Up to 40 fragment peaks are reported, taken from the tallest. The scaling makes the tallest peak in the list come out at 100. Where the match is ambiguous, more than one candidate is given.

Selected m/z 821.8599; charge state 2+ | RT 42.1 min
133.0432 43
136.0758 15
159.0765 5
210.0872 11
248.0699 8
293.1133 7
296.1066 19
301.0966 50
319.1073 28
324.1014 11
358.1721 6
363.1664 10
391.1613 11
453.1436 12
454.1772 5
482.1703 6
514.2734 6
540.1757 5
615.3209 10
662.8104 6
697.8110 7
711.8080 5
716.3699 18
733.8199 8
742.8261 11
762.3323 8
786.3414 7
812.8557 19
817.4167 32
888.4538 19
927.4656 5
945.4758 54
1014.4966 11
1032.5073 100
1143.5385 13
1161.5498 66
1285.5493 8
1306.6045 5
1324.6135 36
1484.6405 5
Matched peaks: y3 +HTT at 358.1721; y4 +R at 514.2734; y5 +T at 615.3209; y6 +T at 716.3699; y7 +T at 817.4167; y8 +A at 888.4538; y9 +G at 945.4758; y10 +S at 1032.5073; y11 +E at 1161.5498; y12 +Y at 1324.6135; y12^2+ at 662.8104; y13 +C[Carbamidomethyl] at 1484.6405; y13^2+ at 742.8261; y14^2+ +S at 786.3414; b2 +AS at 159.0765; b3 +C[Carbamidomethyl] at 319.1073; b4 +Y at 482.1703; b12 at 1285.5493; b13^2+ +H at 711.8080; b14^2+ +T at 762.3323; y9-H2O at 927.4656; y10-H2O at 1014.4966; y11-H2O at 1143.5385; y12-H2O at 1306.6045; y13-H2O^2+ at 733.8199; b3-H2O at 301.0966; a4 at 454.1772; precursor-H2O^2+ at 812.8557; int SC[Carbamidomethyl] at 248.0699; int YE at 293.1133; int C[Carbamidomethyl]Y-CO at 296.1066; int C[Carbamidomethyl]Y at 324.1014; int C[Carbamidomethyl]YE at 453.1436; int SC[Carbamidomethyl]YE at 540.1757; imm(C(cam)) at 133.0432; imm(Y) at 136.0758
Assignment: ASC[Carbamidomethyl]YESGATTTRHTT
Confidence: 99%
Modified residues: carbamidomethylation on C3
Chemical formula: C65H103N21O27S
Monoisotopic mass: 1641.7053 Da
Bonds covered: 14 of 14
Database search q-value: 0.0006
Measured neutral mass: 1641.705 Da

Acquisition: The protein sample was treated with Asp-N for digestion. How were the spectra acquired? On Orbitrap Exploris 480, using HCD.